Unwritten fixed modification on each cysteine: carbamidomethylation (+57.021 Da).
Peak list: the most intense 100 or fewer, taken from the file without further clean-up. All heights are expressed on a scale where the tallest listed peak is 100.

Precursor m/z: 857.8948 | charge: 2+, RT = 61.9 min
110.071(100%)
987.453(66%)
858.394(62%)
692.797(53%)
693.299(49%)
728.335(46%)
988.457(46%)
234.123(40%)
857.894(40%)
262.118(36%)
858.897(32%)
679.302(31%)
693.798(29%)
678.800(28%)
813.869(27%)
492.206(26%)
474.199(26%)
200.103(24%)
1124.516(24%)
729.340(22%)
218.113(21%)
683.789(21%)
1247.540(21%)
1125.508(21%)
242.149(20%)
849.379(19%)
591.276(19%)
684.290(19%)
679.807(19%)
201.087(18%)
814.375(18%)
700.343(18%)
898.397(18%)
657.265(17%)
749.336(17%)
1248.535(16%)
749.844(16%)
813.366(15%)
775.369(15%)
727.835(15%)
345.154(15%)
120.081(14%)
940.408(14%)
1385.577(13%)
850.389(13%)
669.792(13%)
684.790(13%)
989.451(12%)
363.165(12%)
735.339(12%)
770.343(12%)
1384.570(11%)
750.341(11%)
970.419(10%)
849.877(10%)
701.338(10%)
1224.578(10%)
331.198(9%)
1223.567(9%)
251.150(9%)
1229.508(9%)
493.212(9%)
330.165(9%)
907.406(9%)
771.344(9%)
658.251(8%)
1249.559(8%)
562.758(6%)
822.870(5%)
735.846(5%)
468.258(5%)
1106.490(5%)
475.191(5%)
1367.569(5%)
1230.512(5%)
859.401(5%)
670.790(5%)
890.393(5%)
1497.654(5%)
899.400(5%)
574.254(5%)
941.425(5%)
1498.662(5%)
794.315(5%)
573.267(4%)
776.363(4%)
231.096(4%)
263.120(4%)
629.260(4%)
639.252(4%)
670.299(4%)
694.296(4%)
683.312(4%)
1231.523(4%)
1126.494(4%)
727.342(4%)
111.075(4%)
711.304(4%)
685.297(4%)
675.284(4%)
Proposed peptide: NFTEVHPDYGSHIQA
Assignment confidence: 0.99
Chemical formula: C76H107N21O25
Calculated mass: 1713.7747 Da
Error: +0.2 ppm
Bonds covered: 11 of 14
Organism: Homo sapiens
Order not fixed by the main ion series: N1-F2, Y9-S11
Peak assignments: 110.071 [imm H], 987.453 [y9+], 858.394 [parent++ isotope], 692.797 [b12++], 693.299 [b12++ isotope], 728.335 [b6+], 988.457 [y9+ isotope], 234.123 [a2+], 857.894 [parent++], 262.118 [b2+], 858.897 [parent++ 2nd isotope], 693.798 [b12++ 2nd isotope], 813.869 [b14++ isotope], 492.206 [b4+], 474.199 [b4-H2O+], 200.103 [y2-H2O+], 1124.516 [y10+], 729.340 [b6+ isotope], 218.113 [y2+], 683.789 [b12-H2O++], 1247.540 [b11+], 242.149 [int(IQ)], 849.379 [parent-NH3++], 591.276 [b5+], 684.290 [b12-H2O++ isotope], 201.087 [y2-NH3+], 814.375 [b14++ 2nd isotope], 700.343 [a6+], 657.265 [int(PDYGSH)], 749.336 [b13++], 1248.535 [b11+ isotope], 749.844 [b13++ isotope], 813.366 [b14++], 775.369 [y7+], 345.154 [b3-H2O+], 120.081 [imm F], 940.408 [b8+], 1385.577 [b12+ isotope], 684.790 [b12-H2O++ 2nd isotope], 363.165 [b3+], 1384.570 [b12+], 750.341 [b13++ 2nd isotope], 970.419 [y9-NH3+], 849.877 [parent-NH3++ isotope], 1224.578 [y11+ isotope], 331.198 [y3+], 1223.567 [y11+], 251.150 [int(HI)], 1229.508 [b11-H2O+], 493.212 [b4+ isotope], 330.165 [int(TEV)], 562.758 [y10++], 468.258 [y4+], 1106.490 [y10-H2O+], 475.191 [b4-NH3+], 1367.569 [b12-NH3+], 1230.512 [b11-H2O+ isotope], 859.401 [parent++ 3rd isotope], 890.393 [y8+], 1497.654 [b13+], 574.254 [b5-NH3+], 1498.662 [b13+ isotope], 573.267 [b5-H2O+], 231.096 [int(TE)], 263.120 [b2+ isotope], 694.296 [b12++ 3rd isotope], 1231.523 [b11-H2O+ 2nd isotope], 727.342 [y13++], 111.075 [imm H isotope], 711.304 [b6-NH3+], 685.297 [b12-H2O++ 3rd isotope]

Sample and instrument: Sample organism: Homo sapiens. Sample details: method: Q Exactive, LC-MS/MS. Which fragmentation method? HCD.